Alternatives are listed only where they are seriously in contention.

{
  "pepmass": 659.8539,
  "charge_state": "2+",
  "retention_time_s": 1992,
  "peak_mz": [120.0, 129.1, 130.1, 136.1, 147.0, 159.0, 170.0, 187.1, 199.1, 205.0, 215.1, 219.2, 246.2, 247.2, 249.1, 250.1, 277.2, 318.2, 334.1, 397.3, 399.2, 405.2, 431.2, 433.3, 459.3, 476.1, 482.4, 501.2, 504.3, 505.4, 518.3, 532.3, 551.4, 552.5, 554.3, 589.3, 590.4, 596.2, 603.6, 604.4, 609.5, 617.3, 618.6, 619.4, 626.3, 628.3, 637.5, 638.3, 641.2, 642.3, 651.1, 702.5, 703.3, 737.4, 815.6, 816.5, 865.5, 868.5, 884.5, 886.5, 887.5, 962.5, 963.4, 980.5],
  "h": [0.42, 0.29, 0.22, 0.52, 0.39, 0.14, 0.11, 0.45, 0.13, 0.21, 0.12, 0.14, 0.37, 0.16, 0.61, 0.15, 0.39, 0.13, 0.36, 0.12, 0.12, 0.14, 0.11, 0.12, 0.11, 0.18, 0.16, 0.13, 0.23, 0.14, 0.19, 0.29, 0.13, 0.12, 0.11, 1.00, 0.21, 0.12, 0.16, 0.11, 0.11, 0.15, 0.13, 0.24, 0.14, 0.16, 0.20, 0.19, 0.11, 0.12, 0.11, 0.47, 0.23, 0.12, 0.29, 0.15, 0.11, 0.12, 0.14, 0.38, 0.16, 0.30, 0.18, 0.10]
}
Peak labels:
589.3: y7
702.5: y8
187.1: b2
120.0: F immonium
147.0: y1
886.5: y10
334.1: b3
815.6: y9
532.3: y6
703.3: y8 isotope
504.3: b5
590.4: y7 isotope
887.5: y10 isotope
617.3: b6
816.5: y9 isotope
884.5: b9
405.2: a4
159.0: a2
868.5: y10-H2O
433.3: b4
651.1: prec-H2O++
Likeliest peptide: GEFVAIIGPSGSGK 0.99
Elemental formula: C59H95N15O19
Calculated mass: 1317.6929 Da
Precursor error: +0.3 ppm
Explained intensity: 43%
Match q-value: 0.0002
Residues whose order the peaks leave open: G1-E2, S10-G13

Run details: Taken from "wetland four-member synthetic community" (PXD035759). Recorded for this sample: organism: Ruminiclostridium cellulolyticum + Desulfovibrio vulgaris + Methanospirillum hungatei + Methanosaeta concilii; strain: H10 + Hildenborough + JF-1 + GP6; material: cells (quad-culture cell pellet); medium: modified VM medium with 10 g/L cellulose. Proteins were digested with trypsin. Data were collected with HCD fragmentation on LTQ Orbitrap Elite. Low-resolution MS/MS; allow 0.5 m/z on fragment masses.